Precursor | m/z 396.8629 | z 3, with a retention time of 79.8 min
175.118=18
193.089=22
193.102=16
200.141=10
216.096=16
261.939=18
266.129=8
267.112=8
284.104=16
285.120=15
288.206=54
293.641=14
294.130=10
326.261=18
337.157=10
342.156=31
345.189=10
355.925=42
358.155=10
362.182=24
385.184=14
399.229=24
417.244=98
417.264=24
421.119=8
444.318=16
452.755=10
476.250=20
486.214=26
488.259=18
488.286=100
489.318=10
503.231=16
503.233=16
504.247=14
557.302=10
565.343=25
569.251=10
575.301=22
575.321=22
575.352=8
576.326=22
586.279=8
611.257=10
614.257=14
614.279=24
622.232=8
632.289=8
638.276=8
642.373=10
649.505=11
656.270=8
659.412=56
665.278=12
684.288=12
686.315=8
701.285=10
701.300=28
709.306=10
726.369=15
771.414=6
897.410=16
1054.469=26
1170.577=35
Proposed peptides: {"[Carbamidomethyl]-YHQQSAEIR": 0.60, "YH[Carbamidomethyl]QQSAEIR": 0.15, "none of these": 0.25}
Fragment matches (first sequence): y1 at 175.118, a1 at 193.102, y2 at 288.206, b5-H2O^2 at 342.156, b2 at 358.155, y3 at 417.244, b3 at 486.214, y4 at 488.286, y5-H2O at 557.302, y5 at 575.321, a4 at 586.279, b4 at 614.279, b5-NH3 at 684.288, b5 at 701.300

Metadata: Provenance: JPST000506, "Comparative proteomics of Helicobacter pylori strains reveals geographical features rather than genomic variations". Recorded for this sample: organism: Helicobacter pylori. Peptides were produced with trypsin as the protease.